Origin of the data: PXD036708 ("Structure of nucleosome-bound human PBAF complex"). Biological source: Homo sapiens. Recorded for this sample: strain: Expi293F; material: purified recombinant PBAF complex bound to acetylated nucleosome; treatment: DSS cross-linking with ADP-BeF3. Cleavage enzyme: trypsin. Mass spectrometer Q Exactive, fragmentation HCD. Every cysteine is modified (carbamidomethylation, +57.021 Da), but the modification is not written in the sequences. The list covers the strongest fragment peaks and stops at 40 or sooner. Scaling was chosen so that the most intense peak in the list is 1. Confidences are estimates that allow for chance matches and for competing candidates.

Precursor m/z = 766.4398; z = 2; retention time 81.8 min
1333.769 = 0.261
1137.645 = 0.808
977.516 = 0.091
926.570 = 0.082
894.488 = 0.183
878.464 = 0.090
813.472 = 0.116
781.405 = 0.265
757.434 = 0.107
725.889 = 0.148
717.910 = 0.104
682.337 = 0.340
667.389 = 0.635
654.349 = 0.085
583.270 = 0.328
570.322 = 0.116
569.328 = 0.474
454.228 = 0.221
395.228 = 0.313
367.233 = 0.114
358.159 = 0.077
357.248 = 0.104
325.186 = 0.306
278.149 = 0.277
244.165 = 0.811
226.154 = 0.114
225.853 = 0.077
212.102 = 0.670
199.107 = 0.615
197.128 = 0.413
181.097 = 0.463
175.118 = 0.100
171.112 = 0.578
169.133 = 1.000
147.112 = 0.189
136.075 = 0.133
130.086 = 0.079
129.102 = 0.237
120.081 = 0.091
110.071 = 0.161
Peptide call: PTPVPNIEEVVLPK (99%)
Chemical formula: C71H118N16O21
Intensity explained: 86%
Protein: SWI/SNF complex subunit SMARCC1 (SMARCC1, Q92922)
Location: 374-387
Peak annotations:
y1 147.112
y2 244.165
y3 357.248
y7 813.472
y10 1137.645
y10²⁺ 569.328
y12 1333.769
y12²⁺ 667.389
y13²⁺ 717.910
b2 199.107
b4 395.228
y1-H2O 129.102
y1-NH3 130.086
y2-H2O 226.154
b2-H2O 181.097
b3-H2O 278.149
a2 171.112
a4 367.233
precursor-H2O²⁺ 757.434
int. PV-CO 169.133
int. PV 197.128
int. PN 212.102
int. PNI 325.186
int. EEV 358.159
int. PNIE 454.228
int. PNIEE 583.270
int. PNIEEV 682.337